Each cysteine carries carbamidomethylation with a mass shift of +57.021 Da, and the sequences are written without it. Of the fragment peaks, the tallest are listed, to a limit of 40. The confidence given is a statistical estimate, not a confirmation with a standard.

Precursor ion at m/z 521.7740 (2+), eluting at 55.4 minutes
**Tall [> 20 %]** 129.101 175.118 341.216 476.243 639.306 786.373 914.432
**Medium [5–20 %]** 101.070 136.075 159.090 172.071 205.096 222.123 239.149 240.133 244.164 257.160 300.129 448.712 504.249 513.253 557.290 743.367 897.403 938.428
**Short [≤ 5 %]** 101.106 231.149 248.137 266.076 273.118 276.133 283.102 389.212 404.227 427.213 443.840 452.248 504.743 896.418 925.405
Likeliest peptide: KQFYSVDR [probable]
PTMs: none
Elemental formula: C47H71N13O14
Mass error: +8.7 ppm
Taxon: Homo sapiens
Order taken from the database: V6-D7
Fragment annotation:
* 101.07 = Imm-Q
* 101.11 = a1
* 136.08 = Imm-Y
* 175.12 = y1
* 239.15 = b2-H2O
* 240.13 = b2-NH3
* 248.14 = internal QF-CO
* 257.16 = b2
* 273.12 = y2-NH3
* 276.13 = internal QF
* 389.21 = y3
* 404.23 = b3
* 448.71 = y7-H2O++
* 476.24 = y4
* 513.25 = precursor-NH3++
* 639.31 = y5
* 786.37 = y6
* 896.42 = y7-H2O
* 897.40 = y7-NH3
* 914.43 = y7

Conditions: The biological source of the sample is Homo sapiens. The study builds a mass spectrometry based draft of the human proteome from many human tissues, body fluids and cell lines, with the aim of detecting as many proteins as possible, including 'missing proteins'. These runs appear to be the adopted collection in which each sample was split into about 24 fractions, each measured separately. The proteins underwent trypsin digestion. The fragments were produced by HCD.